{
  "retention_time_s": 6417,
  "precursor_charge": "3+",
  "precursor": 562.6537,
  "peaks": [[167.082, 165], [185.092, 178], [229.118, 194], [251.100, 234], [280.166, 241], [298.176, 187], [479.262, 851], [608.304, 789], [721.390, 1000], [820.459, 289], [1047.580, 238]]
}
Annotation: 167.08 is internal PS-18; 185.09 is internal PS; 229.12 is b2; 298.18 is a3; 479.26 is y4; 608.30 is y5; 721.39 is y6; 820.46 is y7; 1047.58 is y10
Possible sequences: {"IDPSILGGLVIEFGQK": "probable"}
Modified residues: none | Theoretical neutral mass: 1684.9400 Da | Intensity explained: 89% | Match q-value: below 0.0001 | Protein: ATP synthase subunit O, mitochondrial (LOC101244808, A0A3Q7EIY6) | Species: Solanum lycopersicum | Neutral mass: 1684.939 Da | Residues the ladder does not order: I1-D2, P3-L6, G7-L9, F13-K16

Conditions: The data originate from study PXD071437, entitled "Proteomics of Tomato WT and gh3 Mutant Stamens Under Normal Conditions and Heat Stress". The sample was obtained from Solanum lycopersicum. The sample: strain: Micro-Tom; material: stamens from 10 mm floral buds. For digestion, trypsin was used. Instrument | Q Exactive.